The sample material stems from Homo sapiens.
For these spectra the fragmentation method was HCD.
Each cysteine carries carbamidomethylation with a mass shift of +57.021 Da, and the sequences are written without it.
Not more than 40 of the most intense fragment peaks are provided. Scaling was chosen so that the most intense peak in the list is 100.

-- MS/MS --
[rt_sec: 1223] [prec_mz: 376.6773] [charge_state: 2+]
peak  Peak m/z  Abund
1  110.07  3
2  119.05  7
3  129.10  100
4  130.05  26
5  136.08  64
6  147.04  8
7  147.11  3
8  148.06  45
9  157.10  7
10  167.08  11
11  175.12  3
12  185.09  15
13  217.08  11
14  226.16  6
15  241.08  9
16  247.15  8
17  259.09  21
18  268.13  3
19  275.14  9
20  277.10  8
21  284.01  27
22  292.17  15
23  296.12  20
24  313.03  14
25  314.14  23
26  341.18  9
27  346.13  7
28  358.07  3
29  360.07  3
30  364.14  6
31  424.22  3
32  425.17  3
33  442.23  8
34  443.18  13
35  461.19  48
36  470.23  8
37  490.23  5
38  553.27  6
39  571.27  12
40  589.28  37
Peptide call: YKPSEE, 99%
Modified residues: none
Chemical formula: C33H49N7O13
Monoisotopic mass: 751.3388 Da
Precursor mass error: +1.6 ppm
Matched intensity: 64%
Bond coverage: 5 of 5
From protein: KN motif and ankyrin repeat domain-containing protein 4 (KANK4, Q5T7N3)
Taxon: Homo sapiens
Precursor neutral mass: 751.340 Da
Order taken from the database: none
Peaks accounted for:
- immonium Y, 136.08
- y4, 461.19
- y1, 148.06
- y5, 589.28
- y1-H2O, 130.05
- int. PSE, 314.14
- y2-H2O, 259.09
- int. PSE-H2O, 296.12
- int. PS, 185.09
- b2, 292.17
- y4-H2O, 443.18
- y5-H2O, 571.27
- int. PS-H2O, 167.08
- int. SE, 217.08
- b2-NH3, 275.14
- int. KPSE, 442.23
- y2, 277.10
- y3-H2O, 346.13
- int. PS-CO, 157.10
- y3, 364.14
- int. KP, 226.16